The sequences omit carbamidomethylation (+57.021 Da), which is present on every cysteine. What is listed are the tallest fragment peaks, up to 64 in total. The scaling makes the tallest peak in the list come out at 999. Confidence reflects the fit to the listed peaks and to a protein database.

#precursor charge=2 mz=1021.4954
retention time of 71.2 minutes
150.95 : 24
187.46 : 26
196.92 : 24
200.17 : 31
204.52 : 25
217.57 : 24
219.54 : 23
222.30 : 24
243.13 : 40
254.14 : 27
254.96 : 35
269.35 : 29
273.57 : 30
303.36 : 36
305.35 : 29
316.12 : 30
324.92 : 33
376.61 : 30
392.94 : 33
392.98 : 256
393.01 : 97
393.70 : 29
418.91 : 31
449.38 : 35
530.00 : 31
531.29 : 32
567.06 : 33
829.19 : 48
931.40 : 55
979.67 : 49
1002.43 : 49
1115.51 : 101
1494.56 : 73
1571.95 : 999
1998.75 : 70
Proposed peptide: EILTENNIIASCENFFK
Assignment confidence: 90%
Formula: C90H140N22O30S; Mass error: -3.1 ppm; Share of listed intensity explained: 10%; Bond coverage: 4 of 16; Precursor neutral mass: 2040.976 Da; Order taken from the database: E1-I2, L3-I8, S11-K17
Peak annotations: {"b2": 243.13, "y7": 931.40, "y8": 1002.43, "y9": 1115.51}

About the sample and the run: The sample was prepared from Schistosoma mansoni. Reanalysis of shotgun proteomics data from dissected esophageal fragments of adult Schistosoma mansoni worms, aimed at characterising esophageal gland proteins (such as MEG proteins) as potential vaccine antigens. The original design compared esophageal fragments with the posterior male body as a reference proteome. Conditions of this sample: material: esophageal fragment of adult worm; time: adult, 45 days after mouse infection. Proteins were subjected to digestion with trypsin. Measurements were performed with Q Exactive HF as the instrument.